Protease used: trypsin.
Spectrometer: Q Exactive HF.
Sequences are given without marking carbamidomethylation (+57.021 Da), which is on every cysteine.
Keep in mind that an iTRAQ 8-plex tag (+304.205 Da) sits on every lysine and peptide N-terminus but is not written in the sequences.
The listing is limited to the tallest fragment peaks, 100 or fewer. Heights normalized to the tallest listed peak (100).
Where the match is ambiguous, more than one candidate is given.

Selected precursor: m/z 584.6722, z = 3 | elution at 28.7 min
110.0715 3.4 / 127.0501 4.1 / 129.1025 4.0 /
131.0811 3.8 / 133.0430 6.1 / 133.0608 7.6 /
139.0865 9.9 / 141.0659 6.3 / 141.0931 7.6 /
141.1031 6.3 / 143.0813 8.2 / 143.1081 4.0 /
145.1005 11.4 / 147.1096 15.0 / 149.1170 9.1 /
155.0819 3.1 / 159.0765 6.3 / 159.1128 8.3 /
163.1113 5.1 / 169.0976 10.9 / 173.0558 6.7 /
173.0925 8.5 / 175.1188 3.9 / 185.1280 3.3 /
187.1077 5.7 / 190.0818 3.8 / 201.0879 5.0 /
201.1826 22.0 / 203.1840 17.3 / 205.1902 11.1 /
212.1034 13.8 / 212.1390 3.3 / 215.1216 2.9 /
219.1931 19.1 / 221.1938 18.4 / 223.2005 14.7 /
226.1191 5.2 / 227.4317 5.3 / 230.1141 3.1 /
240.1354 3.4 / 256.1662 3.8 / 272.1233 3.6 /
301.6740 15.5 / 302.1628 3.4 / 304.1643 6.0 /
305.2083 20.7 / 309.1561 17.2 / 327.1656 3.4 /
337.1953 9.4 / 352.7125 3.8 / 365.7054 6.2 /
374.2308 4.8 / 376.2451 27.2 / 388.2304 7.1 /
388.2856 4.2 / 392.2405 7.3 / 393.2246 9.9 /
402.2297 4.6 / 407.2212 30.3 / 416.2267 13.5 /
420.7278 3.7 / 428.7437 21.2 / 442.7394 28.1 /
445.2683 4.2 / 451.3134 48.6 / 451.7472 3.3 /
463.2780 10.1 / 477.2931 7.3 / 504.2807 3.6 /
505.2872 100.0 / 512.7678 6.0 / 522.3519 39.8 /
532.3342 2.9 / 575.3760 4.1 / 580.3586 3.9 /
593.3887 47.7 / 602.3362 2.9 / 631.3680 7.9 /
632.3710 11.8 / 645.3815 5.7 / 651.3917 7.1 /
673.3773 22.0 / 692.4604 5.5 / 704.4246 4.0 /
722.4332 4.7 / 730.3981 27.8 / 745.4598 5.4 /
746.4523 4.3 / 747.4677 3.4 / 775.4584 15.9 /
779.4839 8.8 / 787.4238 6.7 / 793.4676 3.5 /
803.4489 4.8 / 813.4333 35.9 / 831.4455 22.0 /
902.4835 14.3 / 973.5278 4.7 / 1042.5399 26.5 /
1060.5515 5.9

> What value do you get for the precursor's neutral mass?
First m/z − 1.00728, then × 3: 1750.995 Da.

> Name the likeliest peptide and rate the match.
{"AEPAGTAASVAAK": "secure"}

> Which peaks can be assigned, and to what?
y1+: 451.3134
y2+: 522.3519
y3+: 593.3887
y4+: 692.4604
y5+: 779.4839
b1+: 376.2451
b2+: 505.2872
b3+: 602.3362
b4+: 673.3773
b5+: 730.3981
b6+: 831.4455
b7+: 902.4835
b8+: 973.5278
b9+: 1060.5515
y3-H2O+: 575.3760
b6-H2O+: 813.4333
b9-H2O+: 1042.5399
a2+: 477.2931
a4+: 645.3815
a6+: 803.4489
int. GT-CO: 131.0811
int. GT-H2O: 141.0659
int. AA: 143.0813
int. TA-H2O: 155.0819
int. GT: 159.0765
int. SV-CO: 159.1128
int. PA: 169.0976
int. TA: 173.0925
int. SV: 187.1077
int. AGT-H2O: 212.1034
int. PAG: 226.1191
int. AGT: 230.1141
int. PAGT: 327.1656
cleaved tag: 305.2083

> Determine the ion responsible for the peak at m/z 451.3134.
The ion observed at m/z 451.3134 is y1+. It represents the last residue (K), charge 1+.

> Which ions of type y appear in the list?
y1, y2, y3, y4 and y5.

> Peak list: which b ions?
b1, b2, b3, b4, b5, b6, b7, b8 and b9.